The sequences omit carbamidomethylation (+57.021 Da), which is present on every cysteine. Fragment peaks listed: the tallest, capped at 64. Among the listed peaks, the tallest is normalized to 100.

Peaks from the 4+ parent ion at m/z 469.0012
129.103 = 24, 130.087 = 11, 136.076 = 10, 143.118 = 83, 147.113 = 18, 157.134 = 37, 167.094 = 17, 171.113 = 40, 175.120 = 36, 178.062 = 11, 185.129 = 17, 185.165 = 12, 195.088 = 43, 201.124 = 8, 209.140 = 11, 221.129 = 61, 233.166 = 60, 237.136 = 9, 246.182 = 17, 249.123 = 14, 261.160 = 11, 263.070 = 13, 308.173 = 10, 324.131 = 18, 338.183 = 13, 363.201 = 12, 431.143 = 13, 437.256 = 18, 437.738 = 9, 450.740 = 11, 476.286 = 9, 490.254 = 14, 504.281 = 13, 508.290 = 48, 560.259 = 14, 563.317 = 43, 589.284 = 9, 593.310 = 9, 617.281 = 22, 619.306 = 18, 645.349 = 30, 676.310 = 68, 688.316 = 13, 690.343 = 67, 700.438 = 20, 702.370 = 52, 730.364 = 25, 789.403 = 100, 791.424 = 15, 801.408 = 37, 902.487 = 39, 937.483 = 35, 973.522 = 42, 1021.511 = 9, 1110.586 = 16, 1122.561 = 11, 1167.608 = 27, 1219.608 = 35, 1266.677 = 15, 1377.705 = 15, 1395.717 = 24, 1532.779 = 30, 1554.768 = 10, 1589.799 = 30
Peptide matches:
* AVIGHEVGHALSGHAVYR, 0.99
Elemental formula: C83H129N27O23
Matched intensity: 51%
Bond coverage: 16 of 17
Protein match: Peptidase M48 domain-containing protein (SRIMR7_27210, A0ABY3Z8P2)
Peak annotations:
m/z 136.076: imm. Y
m/z 143.118: a2
m/z 157.134: int(AL-CO)
m/z 167.094: int(GH-CO)
m/z 171.113: b2
m/z 175.120: y1
m/z 185.129: int(AL)
m/z 195.088: int(GH)
m/z 201.124: int(LS)
m/z 308.173: int(IGH)
m/z 324.131: int(GHE)
m/z 338.183: y2
m/z 437.256: y3
m/z 450.740: b9++
m/z 508.290: y4
m/z 645.349: y5
m/z 702.370: y6
m/z 789.403: y7
m/z 902.487: y8
m/z 973.522: y9
m/z 1110.586: y10
m/z 1167.608: y11
m/z 1266.677: y12
m/z 1377.705: y13-H2O
m/z 1395.717: y13
m/z 1532.779: y14
m/z 1589.799: y15

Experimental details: Organism(s): Streptomyces rimosus subsp. rimosus. Conditions of this sample: material: cells. Digestion: trypsin. Data were collected on Q Exactive HF. Charge deconvolution was applied to those fragments whose charge was readable.